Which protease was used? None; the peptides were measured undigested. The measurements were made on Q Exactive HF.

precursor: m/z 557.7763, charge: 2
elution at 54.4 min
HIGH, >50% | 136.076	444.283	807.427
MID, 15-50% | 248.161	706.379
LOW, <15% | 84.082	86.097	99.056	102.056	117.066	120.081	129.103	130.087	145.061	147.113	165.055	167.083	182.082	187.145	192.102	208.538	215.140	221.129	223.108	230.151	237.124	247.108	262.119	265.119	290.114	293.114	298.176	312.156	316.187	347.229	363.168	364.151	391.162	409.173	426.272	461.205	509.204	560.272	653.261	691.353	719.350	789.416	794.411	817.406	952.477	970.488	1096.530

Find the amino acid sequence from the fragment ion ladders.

Precursor (2+) at m/z 557.7763: neutral mass 1113.538 Da.

With water plus a proton (19.018) as the starting point, the y ladder from the C-terminus reads:
y1 147.113: +128.095 = K
y2 248.161: +101.048 = T
y3 347.229: +99.068 = V
y4 444.283: +97.054 = P
y6 706.379: +262.096 = possibly D + F, or M + M (order not shown)
y7 807.427: +101.048 = T
y8 970.488: +163.061 = Y
Remainder from the last y ion to MH+: 144.06 = possibly G + S (order not shown)

b ladder, starting at 1.007 for a proton, read from the N-terminus:
b2 145.061: +144.054 = possibly G + S (order not shown)
b4 409.173: +264.112 = possibly T + Y (order not shown)

Result: [gap 144.054]YT[gap 262.096]PVTK, incomplete where a mass is shown.

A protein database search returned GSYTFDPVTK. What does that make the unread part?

144.054 Da is GS, whose residues add up to 144.053.
262.096 Da is FD, whose residues add up to 262.095.
Whole peptide: calculated 1113.534 Da, measured 1113.538.

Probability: 99%
Annotation:
136.076 immonium Y
444.283 y4
807.427 y7
706.379 y6
248.161 y2
237.124 int. YT-CO
290.114 b3-H2O
970.488 y8
265.119 int. YT
145.061 b2
117.066 a2
298.176 int. PVT
952.477 y8-H2O
147.113 y1
129.103 y1-H2O
364.151 int. TFD
120.081 immonium F
391.162 b4-H2O
409.173 b4
230.151 y2-H2O
84.082 immonium K-NH3
247.108 int. YT-H2O
653.261 b6-H2O
130.087 y1-NH3
461.205 int. TFDP
426.272 y4-H2O
789.416 y7-H2O
312.156 int. DPV
347.229 y3